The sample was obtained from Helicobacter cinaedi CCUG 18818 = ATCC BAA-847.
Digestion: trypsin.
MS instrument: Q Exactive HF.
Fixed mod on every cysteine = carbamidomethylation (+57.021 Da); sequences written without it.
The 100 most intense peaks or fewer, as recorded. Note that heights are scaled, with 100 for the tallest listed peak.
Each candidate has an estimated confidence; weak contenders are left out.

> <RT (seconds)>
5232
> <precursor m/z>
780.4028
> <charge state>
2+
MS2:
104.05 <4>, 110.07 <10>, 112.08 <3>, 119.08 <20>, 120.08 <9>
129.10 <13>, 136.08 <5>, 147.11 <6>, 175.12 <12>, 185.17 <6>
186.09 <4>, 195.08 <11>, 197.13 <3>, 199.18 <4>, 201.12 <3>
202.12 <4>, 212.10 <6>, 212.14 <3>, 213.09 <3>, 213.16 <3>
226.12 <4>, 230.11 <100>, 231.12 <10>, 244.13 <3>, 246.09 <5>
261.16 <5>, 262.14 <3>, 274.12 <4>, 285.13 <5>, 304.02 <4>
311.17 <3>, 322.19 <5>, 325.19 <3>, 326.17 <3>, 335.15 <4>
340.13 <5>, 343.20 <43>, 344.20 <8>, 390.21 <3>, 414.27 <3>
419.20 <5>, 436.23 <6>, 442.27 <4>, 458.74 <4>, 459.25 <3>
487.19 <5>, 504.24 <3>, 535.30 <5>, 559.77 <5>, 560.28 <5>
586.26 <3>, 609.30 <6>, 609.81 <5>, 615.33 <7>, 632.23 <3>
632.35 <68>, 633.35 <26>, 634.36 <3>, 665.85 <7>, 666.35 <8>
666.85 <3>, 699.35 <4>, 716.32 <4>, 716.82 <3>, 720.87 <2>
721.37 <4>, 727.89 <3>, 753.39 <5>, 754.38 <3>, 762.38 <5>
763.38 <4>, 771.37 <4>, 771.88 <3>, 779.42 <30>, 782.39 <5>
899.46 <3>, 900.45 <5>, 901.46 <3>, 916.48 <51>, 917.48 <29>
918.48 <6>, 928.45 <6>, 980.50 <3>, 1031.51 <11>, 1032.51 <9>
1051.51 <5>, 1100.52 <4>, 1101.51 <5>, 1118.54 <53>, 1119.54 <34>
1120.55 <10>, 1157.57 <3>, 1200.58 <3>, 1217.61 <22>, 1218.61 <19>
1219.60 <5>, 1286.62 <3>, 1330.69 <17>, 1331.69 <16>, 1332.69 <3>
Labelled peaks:
175.12	y1 +R
322.19	y2 +F
436.23	y3 +N
535.30	y4 +V
632.35	y5 +P
390.21	y6^2 +F
916.48	y7 +H
458.74	y7^2
1031.51	y8 +D
1118.54	y9 +S
559.77	y9^2
1217.61	y10 +V
609.30	y10^2
1330.69	y11 +L
665.85	y11^2
230.11	b2 +TQ
343.20	b3 +L
442.27	b4 +V
928.45	b8
419.20	y3-17
615.33	y5-17
899.46	y7-17
1100.52	y9-18
1101.51	y9-17
1200.58	y10-17
720.87	y12-18^2
721.37	y12-17^2
212.10	b2-18
213.09	b2-17
325.19	b3-18
326.17	b3-17
763.38	b7-18
202.12	a2
414.27	a4
771.88	parent-17^2
185.17	internal LV-28
197.13	internal PV
213.16	internal LV
285.13	internal HF
311.17	internal PVN
340.13	internal SDH
487.19	internal SDHF
110.07	immonium H
120.08	immonium F
231.12	b2 13C
344.20	b3 13C
459.25	y7^2 13C
560.28	y9^2 13C
609.81	y10^2 13C
633.35	y5 13C
634.36	y5 13C2
666.35	y11^2 13C
666.85	y11^2 13C2
917.48	y7 13C
918.48	y7 13C2
1032.51	y8 13C
1119.54	y9 13C
1120.55	y9 13C2
1218.61	y10 13C
1219.60	y10 13C2
1331.69	y11 13C
1332.69	y11 13C2
Best hit: TQLVSDHFPVNFR (confidence 99%)
Modifications: none
Mass error: +1.2 ppm
Intensity explained: 78%
Backbone bonds with an ion: 11 of 12
Residues whose order the peaks leave open: T1-Q2